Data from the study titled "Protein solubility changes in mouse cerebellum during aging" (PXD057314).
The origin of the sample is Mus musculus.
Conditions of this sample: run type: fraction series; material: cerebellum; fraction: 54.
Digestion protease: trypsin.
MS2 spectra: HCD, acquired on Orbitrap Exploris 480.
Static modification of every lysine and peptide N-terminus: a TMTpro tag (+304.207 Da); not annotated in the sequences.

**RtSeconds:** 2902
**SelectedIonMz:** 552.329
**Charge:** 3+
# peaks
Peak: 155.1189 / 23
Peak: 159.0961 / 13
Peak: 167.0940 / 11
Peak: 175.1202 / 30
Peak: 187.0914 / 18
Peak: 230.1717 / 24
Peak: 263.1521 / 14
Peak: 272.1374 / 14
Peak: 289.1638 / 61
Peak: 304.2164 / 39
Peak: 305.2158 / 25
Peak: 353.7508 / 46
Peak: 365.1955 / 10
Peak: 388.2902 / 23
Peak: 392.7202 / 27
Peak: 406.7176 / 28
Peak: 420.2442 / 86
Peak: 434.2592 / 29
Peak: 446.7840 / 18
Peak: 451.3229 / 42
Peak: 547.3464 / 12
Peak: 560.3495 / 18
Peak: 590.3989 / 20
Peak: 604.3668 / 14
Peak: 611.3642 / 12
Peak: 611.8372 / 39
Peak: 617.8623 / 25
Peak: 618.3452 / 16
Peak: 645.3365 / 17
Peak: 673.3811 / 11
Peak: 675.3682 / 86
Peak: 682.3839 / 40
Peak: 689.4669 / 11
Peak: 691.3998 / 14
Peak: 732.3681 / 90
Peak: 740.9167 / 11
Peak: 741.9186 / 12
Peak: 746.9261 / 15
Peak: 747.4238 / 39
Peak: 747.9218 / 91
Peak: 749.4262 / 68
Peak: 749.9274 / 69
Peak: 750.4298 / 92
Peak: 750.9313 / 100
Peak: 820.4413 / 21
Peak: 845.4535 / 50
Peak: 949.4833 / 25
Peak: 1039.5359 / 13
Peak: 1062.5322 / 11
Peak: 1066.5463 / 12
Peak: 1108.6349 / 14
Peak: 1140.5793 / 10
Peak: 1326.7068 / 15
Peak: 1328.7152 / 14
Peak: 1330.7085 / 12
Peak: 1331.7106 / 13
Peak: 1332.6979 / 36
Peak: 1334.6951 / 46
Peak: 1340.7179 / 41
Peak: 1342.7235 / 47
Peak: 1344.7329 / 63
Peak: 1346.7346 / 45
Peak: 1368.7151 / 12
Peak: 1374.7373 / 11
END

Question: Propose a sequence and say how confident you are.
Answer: ELGSEEVRK
Certainty: high, 99%

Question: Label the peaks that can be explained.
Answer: 451.32 -> y1, 304.22 -> y2 2+, 353.75 -> y3 2+, 1108.63 -> y7, 611.36 -> y8 2+, 434.26 -> b1, 547.35 -> b2, 604.37 -> b3, 691.40 -> b4, 820.44 -> b5, 949.48 -> b6, 590.40 -> y2-NH3, 689.47 -> y3-NH3, 305.22 -> tag ion
Probably mixed in: DPTGHLSLQDNR/3 at m/z 552.96, with 175.12 -> y1, 289.16 -> y2, 618.35 -> b3, 645.34 -> y5, 675.37 -> b4, 732.37 -> y6, 845.45 -> y7, 1039.54 -> y9, 1140.58 -> y10, 1368.72 -> b10